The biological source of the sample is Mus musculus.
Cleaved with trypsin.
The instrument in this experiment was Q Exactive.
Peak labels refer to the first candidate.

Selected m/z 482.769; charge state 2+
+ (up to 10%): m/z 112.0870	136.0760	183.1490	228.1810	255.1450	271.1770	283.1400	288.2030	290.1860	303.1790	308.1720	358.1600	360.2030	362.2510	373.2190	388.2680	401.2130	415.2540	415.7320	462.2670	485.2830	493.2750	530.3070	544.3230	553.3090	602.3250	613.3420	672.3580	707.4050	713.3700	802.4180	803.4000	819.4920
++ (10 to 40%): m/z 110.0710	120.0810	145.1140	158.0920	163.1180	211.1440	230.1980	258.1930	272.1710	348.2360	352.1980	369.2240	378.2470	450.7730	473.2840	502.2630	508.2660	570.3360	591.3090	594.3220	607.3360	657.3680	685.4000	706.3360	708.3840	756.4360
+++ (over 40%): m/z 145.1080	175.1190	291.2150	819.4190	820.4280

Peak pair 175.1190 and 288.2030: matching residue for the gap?
They sit 113.0840 apart, and that matches leucine or isoleucine (L/I) (residue mass 113.0841).

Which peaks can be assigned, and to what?
175.12 y1, 288.20 y2, 473.28 y4, 570.34 y5, 657.37 y6, 308.17 b1, 158.09 y1-NH3, 271.18 y2-NH3, 553.31 y5-NH3, 112.09 Imm-R-NH3, 136.08 Imm-Y, 145.11 whole tag

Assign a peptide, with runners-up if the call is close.
(itraq4)-YSPGQLR
Certainty: 0.95